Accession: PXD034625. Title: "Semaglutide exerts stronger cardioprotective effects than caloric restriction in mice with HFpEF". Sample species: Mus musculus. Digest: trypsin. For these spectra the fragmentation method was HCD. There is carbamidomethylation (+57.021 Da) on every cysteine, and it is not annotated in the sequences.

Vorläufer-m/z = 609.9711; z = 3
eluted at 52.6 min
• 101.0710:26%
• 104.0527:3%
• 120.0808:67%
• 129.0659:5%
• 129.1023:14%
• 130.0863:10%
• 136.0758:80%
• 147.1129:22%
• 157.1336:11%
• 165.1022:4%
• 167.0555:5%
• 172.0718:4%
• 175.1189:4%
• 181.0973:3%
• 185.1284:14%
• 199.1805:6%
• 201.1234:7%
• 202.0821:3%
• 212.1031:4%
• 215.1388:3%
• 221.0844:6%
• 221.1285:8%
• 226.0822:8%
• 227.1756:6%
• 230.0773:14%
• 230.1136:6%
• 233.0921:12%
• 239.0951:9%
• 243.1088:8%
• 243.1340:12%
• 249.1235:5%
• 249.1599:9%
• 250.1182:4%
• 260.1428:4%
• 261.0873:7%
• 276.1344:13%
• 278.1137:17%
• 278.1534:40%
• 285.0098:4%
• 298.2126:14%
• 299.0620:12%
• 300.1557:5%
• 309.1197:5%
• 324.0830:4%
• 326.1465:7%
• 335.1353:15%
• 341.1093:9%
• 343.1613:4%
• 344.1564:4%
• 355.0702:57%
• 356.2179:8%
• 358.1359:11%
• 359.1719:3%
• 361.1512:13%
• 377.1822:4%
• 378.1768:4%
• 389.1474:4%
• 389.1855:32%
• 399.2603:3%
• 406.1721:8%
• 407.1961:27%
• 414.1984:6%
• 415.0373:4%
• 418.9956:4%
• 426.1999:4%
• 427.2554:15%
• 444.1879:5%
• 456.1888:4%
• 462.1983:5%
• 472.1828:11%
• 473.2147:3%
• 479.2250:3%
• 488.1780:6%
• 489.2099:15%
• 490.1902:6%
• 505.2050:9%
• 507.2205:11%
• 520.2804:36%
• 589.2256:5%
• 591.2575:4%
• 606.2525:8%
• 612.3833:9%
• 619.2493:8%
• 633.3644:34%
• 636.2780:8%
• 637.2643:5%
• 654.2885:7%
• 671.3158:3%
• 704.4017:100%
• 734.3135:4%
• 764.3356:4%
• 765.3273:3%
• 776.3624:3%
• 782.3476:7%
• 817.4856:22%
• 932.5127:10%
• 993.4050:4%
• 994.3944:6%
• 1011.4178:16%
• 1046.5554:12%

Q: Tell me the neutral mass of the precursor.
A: Taking the proton mass 1.00728 off the m/z and then multiplying by 3 gives 1826.891 Da.

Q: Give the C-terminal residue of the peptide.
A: The residue is lysine (K).

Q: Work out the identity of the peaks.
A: 704.4017 = y6+, 136.0758 = immonium Y, 120.0808 = immonium F, 278.1534 = y2+, 520.2804 = y4+, 633.3644 = y5+, 389.1855 = y3-H2O+, 407.1961 = y3+, 101.0710 = immonium Q, 817.4856 = y7+, 147.1129 = y1+, 278.1137 = b2+, 1011.4178 = b9+, 335.1353 = b3+, 427.2554 = internal ALIE, 489.2099 = b5-H2O+, 129.1023 = y1-H2O+, 185.1284 = internal IA, 230.0773 = internal ND, 298.2126 = internal IAL, 276.1344 = internal FQ, 1046.5554 = y9+, 243.1340 = internal IE, 358.1359 = internal QND, 157.1336 = internal IA-CO, 507.2205 = b5+, 932.5127 = y8+, 130.0863 = y1-NH3+, 505.2050 = internal FQND, 636.2780 = b6-H2O+, 356.2179 = internal LIE, 243.1088 = internal QN, 406.1721 = b4+, 221.1285 = internal TF-CO, 654.2885 = b6+, 782.3476 = b7+, 261.0873 = b2-NH3+, 227.1756 = internal LI, 230.1136 = internal GAT, 994.3944 = b9-NH3+, 490.1902 = b5-NH3+, 414.1984 = internal NDIA, 199.1805 = internal LI-CO, 249.1235 = internal TF, 129.0659 = internal GA, 637.2643 = b6-NH3+, 300.1557 = internal DIA, 344.1564 = internal NGAT, 212.1031 = internal GAT-H2O, 343.1613 = internal NDI, 389.1474 = b4-NH3+, 377.1822 = internal TFQ, 378.1768 = a4+, 993.4050 = b9-H2O+, 250.1182 = a2+, 260.1428 = y2-H2O+, 764.3356 = b7-H2O+, 172.0718 = internal NG, 104.0527 = immonium M, 765.3273 = b7-NH3+, 479.2250 = a5+, 215.1388 = internal IE-CO, 359.1719 = internal TFQ-H2O, 202.0821 = internal ND-CO

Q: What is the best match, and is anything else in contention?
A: YNGATFQNDIALIEMK
How sure: confident, 99%